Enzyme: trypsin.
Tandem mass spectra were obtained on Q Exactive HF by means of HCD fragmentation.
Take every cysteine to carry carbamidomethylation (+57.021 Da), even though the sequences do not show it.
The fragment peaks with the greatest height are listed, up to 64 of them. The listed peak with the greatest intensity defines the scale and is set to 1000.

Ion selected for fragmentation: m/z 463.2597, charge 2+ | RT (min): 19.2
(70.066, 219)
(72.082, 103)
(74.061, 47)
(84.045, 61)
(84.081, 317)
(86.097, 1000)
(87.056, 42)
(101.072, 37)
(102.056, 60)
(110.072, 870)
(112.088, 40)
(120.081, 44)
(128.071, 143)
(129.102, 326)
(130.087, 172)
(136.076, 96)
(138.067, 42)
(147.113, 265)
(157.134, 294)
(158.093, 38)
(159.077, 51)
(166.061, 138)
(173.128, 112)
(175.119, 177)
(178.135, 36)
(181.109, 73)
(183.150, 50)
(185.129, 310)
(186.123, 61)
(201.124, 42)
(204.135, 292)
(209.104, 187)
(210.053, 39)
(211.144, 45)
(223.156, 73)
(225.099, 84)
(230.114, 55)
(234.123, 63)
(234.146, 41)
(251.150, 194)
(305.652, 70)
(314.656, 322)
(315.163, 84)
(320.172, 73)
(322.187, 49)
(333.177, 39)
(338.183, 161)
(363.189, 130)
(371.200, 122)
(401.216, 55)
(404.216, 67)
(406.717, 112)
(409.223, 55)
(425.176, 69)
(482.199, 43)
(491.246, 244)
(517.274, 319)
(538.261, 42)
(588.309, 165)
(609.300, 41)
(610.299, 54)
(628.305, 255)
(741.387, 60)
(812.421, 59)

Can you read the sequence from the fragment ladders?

Neutral precursor mass: 924.505 Da, from m/z 463.2597 at charge 2+.

Take water plus a proton (19.018) as the start and read the y series from the C-terminus:
y1 147.113: +128.095 = K
y2 204.135: +57.022 = G
y3 333.177: +129.042 = E
y4 404.216: +71.039 = A
y5 491.246: +87.030 = S
y6 628.305: +137.059 = H
y7 741.387: +113.082 = L/I
y8 812.421: +71.034 = A
MH+ minus the last y ion: 113.09 = L/I

So the match is IAIHSAEGK, and its mass works out to 924.503 Da. Telling L from I takes more than these masses.

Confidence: very high, 99%
Assignments: 84.045 = Imm-E-H2O, 84.081 = Imm-K-NH3, 86.097 = Imm-L/I, 102.056 = Imm-E, 110.072 = Imm-H, 129.102 = y1-H2O, 130.087 = y1-NH3, 147.113 = y1, 157.134 = a2, 159.077 = internal SA, 185.129 = b2, 186.123 = y2-H2O, 204.135 = y2, 223.156 = internal IH-CO, 225.099 = internal HS, 251.150 = internal IH, 305.652 = y6-H2O++, 314.656 = y6++, 315.163 = y3-H2O, 320.172 = internal IHS-H2O, 322.187 = internal AIH, 333.177 = y3, 338.183 = internal IHS, 371.200 = y7++, 404.216 = y4, 406.717 = y8++, 425.176 = internal HSAE, 491.246 = y5, 610.299 = y6-H2O, 628.305 = y6, 741.387 = y7, 812.421 = y8